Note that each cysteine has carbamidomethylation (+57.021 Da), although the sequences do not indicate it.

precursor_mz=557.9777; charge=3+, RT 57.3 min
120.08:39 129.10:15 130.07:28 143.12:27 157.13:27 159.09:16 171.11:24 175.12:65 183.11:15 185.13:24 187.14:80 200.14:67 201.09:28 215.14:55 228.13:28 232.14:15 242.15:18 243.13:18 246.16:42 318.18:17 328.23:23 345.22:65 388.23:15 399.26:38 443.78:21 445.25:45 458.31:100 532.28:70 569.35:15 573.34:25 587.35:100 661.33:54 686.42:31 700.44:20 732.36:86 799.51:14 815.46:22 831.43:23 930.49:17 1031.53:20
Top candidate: TLLAIETDDLELVAR
Probability: 99%
Lower-ranked matches: none close
Molecular formula: C73H126N18O26
Calculated monoisotopic mass: 1670.9091 Da
Precursor mass error: +1.3 ppm
Intensity explained: 54%
Bond coverage: 12 of 14
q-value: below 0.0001
Protein: Pup--protein ligase (pafA, Q0RLT2)
Location: 309-323
Taxon: Frankia alni
Neutral mass: 1670.911 Da
Stretches of unproven order: T1-L2, I5-E6
Assigned peaks:
  175.12 y(1)
  246.16 y(2)
  345.22 y(3)
  458.31 y(4)
  587.35 y(5)
  700.44 y(6)
  815.46 y(7)
  930.49 y(8)
  1031.53 y(9)
  215.14 b(2)
  328.23 b(3)
  399.26 b(4)
  569.35 y(5)-H2O
  187.14 a(2)
  143.12 internal-VA-CO
  157.13 internal-LA-CO
  171.11 internal-VA
  185.13 internal-LA
  243.13 internal-IE
Likely co-fragmented peptide: NLGALVAEAVAESGGVGR, charge 3, m/z 557.30; its peaks: b(2) 228.13, y(2) 232.14, y(4) 388.23, y(5) 445.25, y(6) 532.28, y(7) 661.33, y(8) 732.36, y(9) 831.43

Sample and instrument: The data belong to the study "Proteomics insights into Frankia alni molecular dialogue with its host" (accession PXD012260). The sample originates from Frankia alni ACN14a. Conditions of this sample: strain: ACN14a. The peptides result from digestion with trypsin. The experiment used Q Exactive as its mass spectrometer.